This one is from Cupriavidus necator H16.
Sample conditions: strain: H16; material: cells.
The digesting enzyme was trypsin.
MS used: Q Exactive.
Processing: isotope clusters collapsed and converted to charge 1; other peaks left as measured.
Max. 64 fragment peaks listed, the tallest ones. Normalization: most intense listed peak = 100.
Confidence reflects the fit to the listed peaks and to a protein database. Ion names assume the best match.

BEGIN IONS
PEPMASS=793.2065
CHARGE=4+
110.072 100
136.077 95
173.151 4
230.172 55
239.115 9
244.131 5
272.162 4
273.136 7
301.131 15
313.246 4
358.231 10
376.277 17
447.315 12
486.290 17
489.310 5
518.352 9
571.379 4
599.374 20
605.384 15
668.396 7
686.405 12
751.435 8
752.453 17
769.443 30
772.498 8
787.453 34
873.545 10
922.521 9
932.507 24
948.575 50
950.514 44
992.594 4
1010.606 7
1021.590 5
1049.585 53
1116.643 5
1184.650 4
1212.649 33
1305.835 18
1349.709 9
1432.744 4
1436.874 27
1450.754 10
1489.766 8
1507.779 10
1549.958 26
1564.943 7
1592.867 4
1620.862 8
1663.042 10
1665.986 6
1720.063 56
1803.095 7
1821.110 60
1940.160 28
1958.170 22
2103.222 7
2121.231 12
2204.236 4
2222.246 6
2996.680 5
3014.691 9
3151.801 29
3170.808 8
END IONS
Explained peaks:
y1+	376.277
y2+	447.315
y3+	518.352
y4+	605.384
y5+	752.453
y7+	948.575
y8+	1305.835
y9+	1436.874
y10+	1549.958
y11+	1663.042
y12+	1720.063
y13+	1821.110
y14+	1958.170
y15+	2121.231
b1+	358.231
b2+	486.290
b3+	599.374
b4+	686.405
b5+	787.453
b6+	950.514
b7+	1049.585
b8+	1212.649
b9+	1349.709
b10+	1450.754
b11+	1507.779
b12+	1620.862
b15+	2222.246
y13-H2O+	1803.095
y14-H2O+	1940.160
y15-H2O+	2103.222
b4-H2O+	668.396
b5-H2O+	769.443
b6-H2O+	932.507
b10-H2O+	1432.744
b11-H2O+	1489.766
b15-H2O+	2204.236
a3+	571.379
a6+	922.521
a7+	1021.590
a8+	1184.650
a12+	1592.867
internal-HT	239.115
internal-TGL	272.162
internal-YH-CO	273.136
internal-YH	301.131
internal-MK(tmt)	489.310
imm H	110.072
imm Y	136.077
intact tag	230.172
Proposed peptide: (tmt)-QQLSTYVYHTGLIMK(tmt)PVFSAAK(tmt)
Confidence in the match: 0.99
Lower-ranked matches: nothing close
Modifications: a TMT 6/10/11-plex tag on the N-terminus, a TMT 6/10/11-plex tag on K15 and a TMT 6/10/11-plex tag on K22; Chemical formula: C139[13C]12H240N31[15N]3O37S; Error: -0.3 ppm; Intensity explained: 90%; Bond coverage: 20 of 21; From protein: Malic enzyme (NADP) (maeB, Q0KCX7); Protein positions: 433-454; Taxon: Cupriavidus necator; Observed mass: 3168.797 Da; Order not fixed by the main ion series: P16-V17